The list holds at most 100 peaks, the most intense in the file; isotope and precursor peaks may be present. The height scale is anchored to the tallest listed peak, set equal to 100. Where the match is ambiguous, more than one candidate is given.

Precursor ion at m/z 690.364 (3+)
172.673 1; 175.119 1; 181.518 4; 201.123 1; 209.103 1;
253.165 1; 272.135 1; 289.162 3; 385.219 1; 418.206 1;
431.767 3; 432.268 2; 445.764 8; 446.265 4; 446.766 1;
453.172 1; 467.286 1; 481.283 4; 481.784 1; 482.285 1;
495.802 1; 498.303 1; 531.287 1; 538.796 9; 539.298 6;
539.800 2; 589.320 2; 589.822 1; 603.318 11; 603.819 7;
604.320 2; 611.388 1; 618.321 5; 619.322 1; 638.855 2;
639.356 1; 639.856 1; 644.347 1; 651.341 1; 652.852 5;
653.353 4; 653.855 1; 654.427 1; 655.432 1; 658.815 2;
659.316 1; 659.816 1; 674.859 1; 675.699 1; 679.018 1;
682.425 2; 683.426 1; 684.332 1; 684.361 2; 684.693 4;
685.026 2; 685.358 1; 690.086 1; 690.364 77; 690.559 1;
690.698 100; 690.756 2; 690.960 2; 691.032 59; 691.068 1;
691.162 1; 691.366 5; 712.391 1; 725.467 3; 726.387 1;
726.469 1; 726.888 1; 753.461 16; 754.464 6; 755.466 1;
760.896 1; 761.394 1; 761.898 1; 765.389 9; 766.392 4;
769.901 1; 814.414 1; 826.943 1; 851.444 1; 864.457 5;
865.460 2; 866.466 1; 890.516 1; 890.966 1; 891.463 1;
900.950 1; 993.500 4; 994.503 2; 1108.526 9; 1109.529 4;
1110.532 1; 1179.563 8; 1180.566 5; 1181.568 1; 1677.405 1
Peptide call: LRDILAAHADEVFSLENR
Est. probability: 99%
Modified residues: none
Monoisotopic mass: 2068.0702 Da
Intensity explained: 93%
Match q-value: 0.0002
Order not fixed by the main ion series: L1-D3
Fragment assignments: 175.119 y1, 201.123 internal SL, 209.103 internal AH, 253.165 b2-NH3, 272.135 y2-NH3, 289.162 y2, 385.219 b3, 418.206 y3, 445.764 b8²⁺, 446.265 b8²⁺+i, 446.766 b8²⁺+2i, 453.172 internal HADE, 481.283 b9²⁺, 481.784 b9²⁺+i, 482.285 b9²⁺+2i, 498.303 b4, 531.287 y4, 538.796 b10²⁺, 539.298 b10²⁺+i, 539.800 b10²⁺+2i, 603.318 b11²⁺, 603.819 b11²⁺+i, 604.320 b11²⁺+2i, 611.388 b5, 618.321 y5, 619.322 y5+i, 652.852 b12²⁺, 653.353 b12²⁺+i, 653.855 b12²⁺+2i, 654.427 a6, 655.432 a6+i, 658.815 y11²⁺, 659.316 y11²⁺+i, 659.816 y11²⁺+2i, 682.425 b6, 683.426 b6+i, 684.361 precursor-H2O³⁺, 684.693 precursor-NH3³⁺, 685.026 precursor-NH3³⁺+i, 685.358 precursor-NH3³⁺+2i, 690.364 precursor³⁺, 690.698 precursor³⁺+i, 691.032 precursor³⁺+2i, 691.366 precursor³⁺+3i, 725.467 a7, 726.387 b13²⁺, 726.469 a7+i, 726.888 b13²⁺+i, 753.461 b7, 754.464 b7+i, 755.466 b7+2i, 760.896 b14-H2O²⁺, 761.394 b14-H2O²⁺+i, 761.898 b14-H2O²⁺+2i, 765.389 y6, 766.392 y6+i, 769.901 b14²⁺, 864.457 y7, 865.460 y7+i, 866.466 y7+2i, 890.516 b8, 890.966 b16²⁺, 891.463 b16²⁺+i, 993.500 y8, 994.503 y8+i, 1108.526 y9, 1109.529 y9+i, 1110.532 y9+2i, 1179.563 y10, 1180.566 y10+i, 1181.568 y10+2i

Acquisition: The sample was sourced from Chlamydomonas reinhardtii. The study determines the structure of retrograde intraflagellar transport trains in Chlamydomonas cilia using cryo-electron tomography and in situ cross-linking mass spectrometry. Cilia from a temperature-sensitive dynein-2 mutant, shifted to the restrictive temperature to enrich retrograde trains, were cross-linked with DSSO during deciliation. Size-exclusion fractions of the digest were analysed by LC-MS in two independent preparations. Sample conditions: strain: CC-4422 (dhc1b-3, mt+); genotype: dhc1b-3 temperature-sensitive dynein-2 heavy chain mutant; material: cilia; treatment: 34 °C for 10 hours, in situ DSSO cross-linking; medium: Tris-acetate-phosphate (TAP); extract: DSSO cross-linked peptides, size exclusion chromatography fraction; fraction: SEC C4. The peptides result from digestion with trypsin. The peptides were measured on Orbitrap Eclipse.